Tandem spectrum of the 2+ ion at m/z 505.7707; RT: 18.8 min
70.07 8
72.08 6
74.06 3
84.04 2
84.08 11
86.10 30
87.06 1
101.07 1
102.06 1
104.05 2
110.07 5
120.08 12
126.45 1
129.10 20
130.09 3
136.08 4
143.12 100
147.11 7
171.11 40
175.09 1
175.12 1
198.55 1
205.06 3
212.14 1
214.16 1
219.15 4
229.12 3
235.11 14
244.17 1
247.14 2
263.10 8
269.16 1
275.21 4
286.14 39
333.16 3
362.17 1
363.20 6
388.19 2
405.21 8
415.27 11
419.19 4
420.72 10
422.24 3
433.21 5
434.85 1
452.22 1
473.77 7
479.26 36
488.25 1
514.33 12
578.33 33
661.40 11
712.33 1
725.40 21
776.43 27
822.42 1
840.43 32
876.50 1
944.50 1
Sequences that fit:
- GLDFVGM(ox)KK (0.99)
PTMs: oxidation on M7 | Molecular formula: C45H75N11O13S | Monoisotopic mass: 1009.5267 Da | Intensity explained: 92% | Protein: Aspartate aminotransferase (SMACR_01203, A0A8S8ZXZ0) | Organism: Sordaria macrospora | Measured neutral mass: 1009.527 Da | Residues the ladder does not order: G1-L2
Fragment assignments:
a2 143.12
b2 171.11
b3 286.14
y4 479.26
y5 578.33
y7 840.43
Imm-L/I 86.10
y7-CH4SO 776.43
y6 725.40
y1-H2O 129.10
internal DF-CO 235.11
Imm-F 120.08
y5-CH4SO 514.33
y6-CH4SO 661.40
y4-CH4SO 415.27
Imm-K-NH3 84.08
y7^2 420.72
y3-NH3 405.21
internal DF 263.10
y1 147.11
parent-CH4SO^2 473.77
y6^2 363.20
Imm-V 72.08
b4 433.21
y2 275.21
internal FV-CO 219.15
internal DFVG 419.19
internal LD 229.12
y1-NH3 130.09
internal GM(ox) 205.06
internal GM(ox)K 333.16
y3 422.24
Imm-M 104.05
internal FV 247.14
internal DFV 362.17

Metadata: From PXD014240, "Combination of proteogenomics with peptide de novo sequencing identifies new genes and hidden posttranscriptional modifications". Material from Sordaria macrospora was analysed. The sample: strain: R19027 (wild type); genotype: wild type; genome: PRJNA391581; material: mycelium; time: 7 days; medium: BMM liquid medium; method: trypsin digestion, pH 8. Digestion was done with trypsin.